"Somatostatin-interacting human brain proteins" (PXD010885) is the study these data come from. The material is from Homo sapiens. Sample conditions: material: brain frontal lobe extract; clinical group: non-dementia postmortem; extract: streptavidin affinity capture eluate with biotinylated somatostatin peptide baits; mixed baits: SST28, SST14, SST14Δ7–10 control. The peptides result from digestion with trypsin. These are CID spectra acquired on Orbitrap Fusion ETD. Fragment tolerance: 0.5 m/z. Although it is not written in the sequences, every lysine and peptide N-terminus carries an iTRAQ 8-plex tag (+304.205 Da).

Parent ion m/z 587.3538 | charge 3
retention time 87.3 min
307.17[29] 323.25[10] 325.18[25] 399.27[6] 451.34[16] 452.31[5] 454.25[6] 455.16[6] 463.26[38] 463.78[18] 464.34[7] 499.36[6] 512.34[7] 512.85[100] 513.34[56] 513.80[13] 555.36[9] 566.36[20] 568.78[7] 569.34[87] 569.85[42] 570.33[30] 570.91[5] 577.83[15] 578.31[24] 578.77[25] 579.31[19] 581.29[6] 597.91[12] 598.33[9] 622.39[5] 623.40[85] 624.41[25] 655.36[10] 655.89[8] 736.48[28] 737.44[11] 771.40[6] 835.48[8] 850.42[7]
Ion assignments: 512.85 b6²⁺, 569.34 b7²⁺, 623.40 y3, 463.26 b5²⁺, 736.48 y4, 624.41 y3 13C, 566.36 y2, 451.34 y1, 597.91 b8²⁺, 737.44 y4 13C, 655.36 b9²⁺, 555.36 b2, 835.48 y5, 399.27 b4²⁺, 454.25 b5-H2O²⁺, 452.31 y1 13C
Shortlist:
#1 HIEIQVLGDK (confidence 99%)
Modifications: only the fixed ones; Calculated mass: 1759.0453 Da; Matched intensity: 55%; Backbone bonds with an ion: 7 of 9; Protein's organism: Homo sapiens; Measured neutral mass: 1759.040 Da; Order not fixed by the main ion series: H1-I2, E3-I4